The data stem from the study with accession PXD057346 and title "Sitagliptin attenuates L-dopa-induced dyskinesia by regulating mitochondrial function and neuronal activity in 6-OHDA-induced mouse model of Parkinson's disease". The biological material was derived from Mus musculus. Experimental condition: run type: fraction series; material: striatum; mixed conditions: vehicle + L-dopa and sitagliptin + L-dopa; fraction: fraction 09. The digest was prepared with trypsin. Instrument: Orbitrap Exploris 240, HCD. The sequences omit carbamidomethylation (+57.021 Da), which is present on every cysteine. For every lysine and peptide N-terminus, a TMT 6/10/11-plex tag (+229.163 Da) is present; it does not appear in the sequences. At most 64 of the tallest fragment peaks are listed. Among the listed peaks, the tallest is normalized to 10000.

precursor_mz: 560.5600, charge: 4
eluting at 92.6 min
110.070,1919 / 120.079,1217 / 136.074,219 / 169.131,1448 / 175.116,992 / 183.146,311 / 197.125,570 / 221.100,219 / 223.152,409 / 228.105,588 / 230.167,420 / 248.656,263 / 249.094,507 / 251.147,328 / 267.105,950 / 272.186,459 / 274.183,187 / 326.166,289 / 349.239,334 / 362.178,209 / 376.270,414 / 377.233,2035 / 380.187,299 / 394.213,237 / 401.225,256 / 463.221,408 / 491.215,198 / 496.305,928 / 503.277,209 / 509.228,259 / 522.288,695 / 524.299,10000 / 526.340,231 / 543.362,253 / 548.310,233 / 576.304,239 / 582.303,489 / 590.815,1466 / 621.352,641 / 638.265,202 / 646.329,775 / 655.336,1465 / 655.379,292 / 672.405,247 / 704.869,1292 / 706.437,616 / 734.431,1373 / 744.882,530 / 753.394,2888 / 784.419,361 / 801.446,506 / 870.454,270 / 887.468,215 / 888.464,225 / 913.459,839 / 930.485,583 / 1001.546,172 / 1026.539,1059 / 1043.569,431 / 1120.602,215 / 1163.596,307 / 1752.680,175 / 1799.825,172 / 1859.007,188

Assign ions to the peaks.
175.116 is y1 +R, 274.183 is y2 +V, 543.362 is y4 +IR, 272.186 is y4^2, 672.405 is y5 +E, 801.446 is y6 +E, 401.225 is y6^2, 930.485 is y7 +E, 1043.569 is y8 +L, 522.288 is y8^2, 590.815 is y9^2 +H, 394.213 is y9^3, 655.336 is y10^2 +E, 704.869 is y11^2 +V, 753.394 is y12^2 +P, 377.233 is b1 +F, 524.299 is b2 +F, 621.352 is b3 +P, 734.431 is b4 +I, 526.340 is y4-NH3, 913.459 is y7-NH3, 1026.539 is y8-NH3, 1163.596 is y9-NH3, 582.303 is y9-NH3^2, 646.329 is y10-H2O^2, 744.882 is y12-NH3^2, 349.239 is a1, 496.305 is a2, 706.437 is a4, 169.131 is int(PV-CO), 197.125 is int(PV), 223.152 is int(HL-CO), 249.094 is int(EH-H2O), 251.147 is int(HL), 267.105 is int(EH), 326.166 is int(PVE), 362.178 is int(EHL-H2O), 380.187 is int(EHL), 463.221 is int(PVEH), 509.228 is int(EHLE), 576.304 is int(PVEHL), 110.070 is immonium H, 120.079 is immonium F, 230.167 is intact tag

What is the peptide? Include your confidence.
FFPIPVEHLEEEIRVR - very strong

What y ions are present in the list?
y1, y2, y4, y5, y6, y7, y8, y9, y10, y11 and y12.

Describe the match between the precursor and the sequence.
theoretical_mz=560.5664; error=-11.4 ppm.

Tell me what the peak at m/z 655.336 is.
The signal at m/z 655.336 corresponds to y10^2, namely the last 10 residues (EHLEEEIRVR), charge 2+.